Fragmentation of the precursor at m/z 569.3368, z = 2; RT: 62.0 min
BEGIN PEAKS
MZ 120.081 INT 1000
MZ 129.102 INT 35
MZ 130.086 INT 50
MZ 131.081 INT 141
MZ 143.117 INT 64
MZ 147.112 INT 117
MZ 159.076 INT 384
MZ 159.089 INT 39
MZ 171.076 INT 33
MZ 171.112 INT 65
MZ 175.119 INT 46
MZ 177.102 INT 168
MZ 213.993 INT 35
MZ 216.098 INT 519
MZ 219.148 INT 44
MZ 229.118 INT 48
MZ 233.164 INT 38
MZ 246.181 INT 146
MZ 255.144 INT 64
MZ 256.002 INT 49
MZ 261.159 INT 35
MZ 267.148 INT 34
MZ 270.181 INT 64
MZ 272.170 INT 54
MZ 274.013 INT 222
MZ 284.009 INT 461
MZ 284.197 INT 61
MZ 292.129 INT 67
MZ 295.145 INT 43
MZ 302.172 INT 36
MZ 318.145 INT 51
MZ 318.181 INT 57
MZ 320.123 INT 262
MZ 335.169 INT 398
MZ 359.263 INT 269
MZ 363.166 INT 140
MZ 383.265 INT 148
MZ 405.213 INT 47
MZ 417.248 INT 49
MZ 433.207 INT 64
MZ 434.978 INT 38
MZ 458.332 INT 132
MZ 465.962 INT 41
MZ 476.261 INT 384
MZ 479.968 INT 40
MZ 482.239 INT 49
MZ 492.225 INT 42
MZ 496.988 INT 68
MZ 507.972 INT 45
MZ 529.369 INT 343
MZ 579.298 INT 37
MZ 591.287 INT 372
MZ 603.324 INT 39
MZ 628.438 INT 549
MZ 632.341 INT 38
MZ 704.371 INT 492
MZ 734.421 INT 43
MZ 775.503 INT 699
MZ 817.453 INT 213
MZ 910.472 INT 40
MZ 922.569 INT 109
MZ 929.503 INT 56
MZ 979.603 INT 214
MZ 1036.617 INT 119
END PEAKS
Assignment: TGGFFVAVLVK
Posterior probability: 99%
Other candidates: -
Elemental formula: C56H88N12O13; Monoisotopic mass: 1136.6594 Da; Error: -0.3 ppm; Intensity explained: 65%; Protein match: RNA cytosine C(5)-methyltransferase NSUN2 (NSUN2, Q08J23); Residues the ladder does not order: none
Peak assignments:
120.081 imm. F
129.102 y1-18
130.086 y1-17
131.081 a2
143.117 internal-VA-28
147.112 y1
159.076 b2
171.112 internal-VA
216.098 b3
246.181 y2
267.148 internal-FF-28
270.181 internal-VAV
284.197 internal-AVL
295.145 internal-FF
318.181 internal-FVA
335.169 a4
359.263 y3
363.166 b4
383.265 internal-VAVL
417.248 internal-FVAV
458.332 y4
492.225 b5-18
529.369 y5
591.287 b6-18
628.438 y6
775.503 y7
922.569 y8
979.603 y9
1036.617 y10

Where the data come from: Organism of origin: Homo sapiens. The peptide ions were fragmented by HCD.